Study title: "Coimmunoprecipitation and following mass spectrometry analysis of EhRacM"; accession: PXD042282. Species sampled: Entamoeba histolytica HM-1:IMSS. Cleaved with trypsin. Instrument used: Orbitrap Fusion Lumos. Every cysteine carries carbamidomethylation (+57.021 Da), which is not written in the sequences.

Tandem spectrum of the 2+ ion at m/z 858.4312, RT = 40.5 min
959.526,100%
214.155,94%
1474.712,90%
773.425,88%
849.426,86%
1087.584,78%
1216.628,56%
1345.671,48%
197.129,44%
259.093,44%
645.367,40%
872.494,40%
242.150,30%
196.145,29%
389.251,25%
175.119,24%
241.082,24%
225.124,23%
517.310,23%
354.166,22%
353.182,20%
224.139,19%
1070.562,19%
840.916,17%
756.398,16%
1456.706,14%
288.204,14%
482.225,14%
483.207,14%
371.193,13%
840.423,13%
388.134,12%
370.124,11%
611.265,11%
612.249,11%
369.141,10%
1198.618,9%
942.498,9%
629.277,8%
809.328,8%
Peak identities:
175.119 y1
288.204 y2
389.251 y3
517.310 y4
645.367 y5
773.425 y6
872.494 y7
959.526 y8
1087.584 y9
1216.628 y10
1345.671 y11
1474.712 y12
242.150 b2
371.193 b3
629.277 b5
756.398 y6-NH3
942.498 y8-NH3
1070.562 y9-NH3
1198.618 y10-H2O
1456.706 y12-H2O
224.139 b2-H2O
225.124 b2-NH3
353.182 b3-H2O
354.166 b3-NH3
482.225 b4-H2O
483.207 b4-NH3
611.265 b5-H2O
612.249 b5-NH3
214.155 a2
849.426 prec-H2O 2+
241.082 int(EE-H2O)
259.093 int(EE)
370.124 int(EEE-H2O)
388.134 int(EEE)
Best match: QIEEEQSVQQQTLR [99%]
Elemental formula: C70H118N22O28; Precursor error: -0.4 ppm; Explained intensity: 91%; Bonds covered: 12 of 13